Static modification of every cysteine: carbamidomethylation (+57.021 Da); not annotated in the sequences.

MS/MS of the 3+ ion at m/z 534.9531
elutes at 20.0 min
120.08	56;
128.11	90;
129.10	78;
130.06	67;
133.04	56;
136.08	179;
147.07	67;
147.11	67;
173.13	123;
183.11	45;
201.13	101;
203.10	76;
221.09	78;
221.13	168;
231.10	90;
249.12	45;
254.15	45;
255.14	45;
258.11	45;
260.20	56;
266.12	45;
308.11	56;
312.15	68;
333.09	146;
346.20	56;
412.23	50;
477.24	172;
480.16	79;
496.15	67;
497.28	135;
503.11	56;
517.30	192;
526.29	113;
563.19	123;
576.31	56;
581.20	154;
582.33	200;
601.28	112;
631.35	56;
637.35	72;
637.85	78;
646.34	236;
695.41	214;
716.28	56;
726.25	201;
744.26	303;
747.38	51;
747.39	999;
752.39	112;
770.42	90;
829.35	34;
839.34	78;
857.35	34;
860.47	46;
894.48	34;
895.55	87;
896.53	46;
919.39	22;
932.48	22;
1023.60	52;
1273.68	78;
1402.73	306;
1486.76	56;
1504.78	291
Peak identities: 147.11: y1 +K | 412.23: y3 +HQ | 582.33: y5 +GL | 695.41: y6 +L | 895.55: y8 +SL | 1023.60: y9 +Q | 1273.68: y11 +SY | 637.35: y11(2+) | 1402.73: y12 +E | 752.39: y13(2+) +T | 201.13: b2 +VT | 129.10: y1-H2O | 1486.76: y13-NH3 | 183.11: b2-H2O | 312.15: b3-H2O | 173.13: a2 | 136.08: immonium Y | 637.85: y11(2+) 13C
Peptide call: VTESYQSLLGLHQK, 99%
Chemical formula: C71H115N19O23
Precursor error: -2.4 ppm
Explained intensity: 28%
Backbone bonds with an ion: 9 of 13
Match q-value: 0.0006
Observed mass: 1601.837 Da

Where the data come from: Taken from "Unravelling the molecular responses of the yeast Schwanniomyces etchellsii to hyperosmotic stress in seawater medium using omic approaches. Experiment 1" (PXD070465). Sample conditions: organism: Schwanniomyces etchellsii; strain: CECT 11406; material: yeast cells. The protease here was trypsin. Data acquired on TripleTOF 6600+.